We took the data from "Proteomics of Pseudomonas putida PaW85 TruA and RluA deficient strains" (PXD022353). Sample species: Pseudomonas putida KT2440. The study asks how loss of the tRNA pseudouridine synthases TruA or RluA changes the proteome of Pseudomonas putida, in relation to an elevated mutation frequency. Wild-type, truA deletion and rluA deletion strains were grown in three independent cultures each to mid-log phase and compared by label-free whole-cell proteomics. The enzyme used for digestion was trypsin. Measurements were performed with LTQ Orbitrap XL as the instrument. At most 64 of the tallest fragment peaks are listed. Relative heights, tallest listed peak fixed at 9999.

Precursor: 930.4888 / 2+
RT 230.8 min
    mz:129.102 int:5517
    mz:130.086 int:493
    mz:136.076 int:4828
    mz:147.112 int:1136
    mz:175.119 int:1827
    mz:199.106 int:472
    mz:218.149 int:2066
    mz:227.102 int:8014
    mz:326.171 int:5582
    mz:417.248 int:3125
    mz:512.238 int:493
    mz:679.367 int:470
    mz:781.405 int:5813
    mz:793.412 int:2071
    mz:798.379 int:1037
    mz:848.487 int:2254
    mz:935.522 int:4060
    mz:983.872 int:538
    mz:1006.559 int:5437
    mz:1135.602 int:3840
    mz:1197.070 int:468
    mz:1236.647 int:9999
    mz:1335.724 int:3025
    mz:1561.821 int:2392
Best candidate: ANLPEVTEASGALFEALK
Reliability: 90%
Matched intensity: 77%
Protein: Arginine biosynthesis bifunctional protein ArgJ (argJ, A0A4D6X873)
Protein positions: 240-257
Residues the ladder does not order: A1-L3, P4-E5, G11-L17
Matched peaks:
    mz:129.102 int:5517 <y1-H2O>
    mz:130.086 int:493 <y1-NH3>
    mz:136.076 int:4828 <?>
    mz:147.112 int:1136 <y1>
    mz:175.119 int:1827 <?>
    mz:199.106 int:472 <PE-CO internal>
    mz:218.149 int:2066 <?>
    mz:227.102 int:8014 <PE internal>
    mz:326.171 int:5582 <PEV internal>
    mz:417.248 int:3125 <?>
    mz:512.238 int:493 <?>
    mz:679.367 int:470 <?>
    mz:781.405 int:5813 <y15++>
    mz:793.412 int:2071 <?>
    mz:798.379 int:1037 <?>
    mz:848.487 int:2254 <y8>
    mz:935.522 int:4060 <y9>
    mz:983.872 int:538 <?>
    mz:1006.559 int:5437 <y10>
    mz:1135.602 int:3840 <y11>
    mz:1197.070 int:468 <?>
    mz:1236.647 int:9999 <y12>
    mz:1335.724 int:3025 <y13>
    mz:1561.821 int:2392 <y15>